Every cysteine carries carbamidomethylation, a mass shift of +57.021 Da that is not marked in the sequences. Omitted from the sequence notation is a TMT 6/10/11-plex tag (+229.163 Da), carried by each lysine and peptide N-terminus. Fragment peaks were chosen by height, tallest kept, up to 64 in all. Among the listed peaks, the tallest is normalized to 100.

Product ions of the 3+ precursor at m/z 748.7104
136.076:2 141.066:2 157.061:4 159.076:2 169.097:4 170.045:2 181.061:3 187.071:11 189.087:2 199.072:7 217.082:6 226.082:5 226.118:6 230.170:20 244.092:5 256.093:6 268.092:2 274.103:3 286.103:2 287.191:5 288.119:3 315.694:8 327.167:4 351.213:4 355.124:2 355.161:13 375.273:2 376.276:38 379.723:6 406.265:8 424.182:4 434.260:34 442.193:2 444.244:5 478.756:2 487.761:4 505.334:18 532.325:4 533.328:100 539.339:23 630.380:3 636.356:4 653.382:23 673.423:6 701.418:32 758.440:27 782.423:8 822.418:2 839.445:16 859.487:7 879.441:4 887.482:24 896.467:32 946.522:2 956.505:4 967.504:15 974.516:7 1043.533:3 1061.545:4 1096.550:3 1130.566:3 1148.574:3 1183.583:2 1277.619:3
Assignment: GFVPAGESSSEAGGENYK, 0.99
PTMs: only the fixed ones
Error: -0.8 ppm
Explained intensity: 90%
Backbone bonds with an ion: 17 of 17
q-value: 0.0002
Source protein: Latent-transforming growth factor beta-binding protein 1 (LTBP1, Q14766)
Stretches of unproven order: none
Explained peaks: 533.328 = b3+, 376.276 = y1+, 434.260 = b2+, 896.467 = y6+, 701.418 = b5+, 758.440 = b6+, 887.482 = b7+, 653.382 = y3+, 539.339 = y2+, 230.170 = tag ion, 505.334 = a3+, 839.445 = y5+, 967.504 = y7+, 355.161 = internal-PAGE, 187.071 = internal-GE, 406.265 = a2+, 782.423 = y4+, 974.516 = b8+, 199.072 = internal-ES-H2O, 859.487 = a7+, 673.423 = a5+, 226.118 = internal-PAG, 217.082 = internal-ES, 256.093 = internal-GES-H2O, 226.082 = internal-EN-H2O, 287.191 = b1+, 244.092 = internal-EN, 1061.545 = b9+, 879.441 = y6-NH3+, 169.097 = internal-PA, 956.505 = b8-H2O+, 636.356 = y3-NH3+, 1130.566 = b10-H2O+, 1277.619 = b11+, 630.380 = b4+, 1096.550 = y8+, 274.103 = internal-GES, 288.119 = internal-SEA, 1148.574 = b10+, 1043.533 = b9-H2O+, 946.522 = a8+, 1183.583 = y9+, 822.418 = y5-NH3+, 159.076 = internal-GE-CO, 136.076 = Imm-Y, 442.193 = internal-PAGES, 189.087 = internal-ES-CO

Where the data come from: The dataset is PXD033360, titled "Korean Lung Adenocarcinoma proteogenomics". Sample species: Homo sapiens. Experimental condition: material: lung tissue; clinical group: never-smoker lung adenocarcinoma without EGFR or ALK alteration; extract: tryptic peptides, high-pH reversed-phase fraction, global proteome; fraction: 10. Digested with trypsin. MS instrument: Q Exactive | fragmentation: HCD.